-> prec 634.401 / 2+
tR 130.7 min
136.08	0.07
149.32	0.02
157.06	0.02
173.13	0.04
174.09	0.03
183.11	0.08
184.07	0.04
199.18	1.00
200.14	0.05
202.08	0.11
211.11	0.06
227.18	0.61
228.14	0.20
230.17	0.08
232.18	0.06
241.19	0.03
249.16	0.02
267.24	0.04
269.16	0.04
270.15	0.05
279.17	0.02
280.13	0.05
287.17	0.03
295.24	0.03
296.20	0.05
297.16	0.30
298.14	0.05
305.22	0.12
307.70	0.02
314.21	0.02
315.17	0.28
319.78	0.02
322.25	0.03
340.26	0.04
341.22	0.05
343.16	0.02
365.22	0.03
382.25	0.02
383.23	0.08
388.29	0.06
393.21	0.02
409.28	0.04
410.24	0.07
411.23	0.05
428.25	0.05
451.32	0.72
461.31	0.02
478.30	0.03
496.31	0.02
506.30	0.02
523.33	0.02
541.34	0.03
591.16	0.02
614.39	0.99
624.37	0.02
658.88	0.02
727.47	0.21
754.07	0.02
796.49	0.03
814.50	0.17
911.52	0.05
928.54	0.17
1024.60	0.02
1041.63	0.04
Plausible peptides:
  LIINSLYK(tmtpro), confident, 99%
Modifications: a TMTpro tag on K8
Formula: C54[13C]7H103N11[15N]2O15
Calculated mass: 1266.7872 Da
Organism: Mus musculus
Neutral mass: 1266.787 Da
Peak annotations:
136.08	0.07 <imm Y>
149.32	0.02 <?>
157.06	0.02 <?>
173.13	0.04 <?>
174.09	0.03 <int(NS-CO)>
183.11	0.08 <?>
184.07	0.04 <int(NS-H2O)>
199.18	1.00 <a2>
200.14	0.05 <int(IN-CO)>
202.08	0.11 <int(NS)>
211.11	0.06 <?>
227.18	0.61 <b2>
228.14	0.20 <int(IN)>
230.17	0.08 <?>
232.18	0.06 <?>
241.19	0.03 <?>
249.16	0.02 <?>
267.24	0.04 <?>
269.16	0.04 <?>
270.15	0.05 <?>
279.17	0.02 <?>
280.13	0.05 <?>
287.17	0.03 <?>
295.24	0.03 <?>
296.20	0.05 <?>
297.16	0.30 <int(INS-H2O)>
298.14	0.05 <?>
305.22	0.12 <intact tag>
307.70	0.02 <?>
314.21	0.02 <?>
315.17	0.28 <int(INS)>
319.78	0.02 <?>
322.25	0.03 <b3-H2O>
340.26	0.04 <b3>
341.22	0.05 <int(IIN)>
343.16	0.02 <?>
365.22	0.03 <?>
382.25	0.02 <?>
383.23	0.08 <?>
388.29	0.06 <?>
393.21	0.02 <?>
409.28	0.04 <?>
410.24	0.07 <?>
411.23	0.05 <?>
428.25	0.05 <int(IINS)>
451.32	0.72 <y1>
461.31	0.02 <?>
478.30	0.03 <?>
496.31	0.02 <?>
506.30	0.02 <?>
523.33	0.02 <b5-H2O>
541.34	0.03 <b5>
591.16	0.02 <?>
614.39	0.99 <y2>
624.37	0.02 <?>
658.88	0.02 <?>
727.47	0.21 <y3>
754.07	0.02 <?>
796.49	0.03 <y4-H2O>
814.50	0.17 <y4>
911.52	0.05 <y5-NH3>
928.54	0.17 <y5>
1024.60	0.02 <y6-NH3>
1041.63	0.04 <y6>

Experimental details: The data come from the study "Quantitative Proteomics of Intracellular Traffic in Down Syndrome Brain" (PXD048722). The origin of the sample is Mus musculus. Sample details: strain: Ts65Dn x B6C3F1 offspring; material: cerebral cortex synaptic fraction; extract: Triton-insoluble synaptic fraction. Peptides were produced with trypsin as the protease. Instrument for these spectra: Orbitrap Fusion.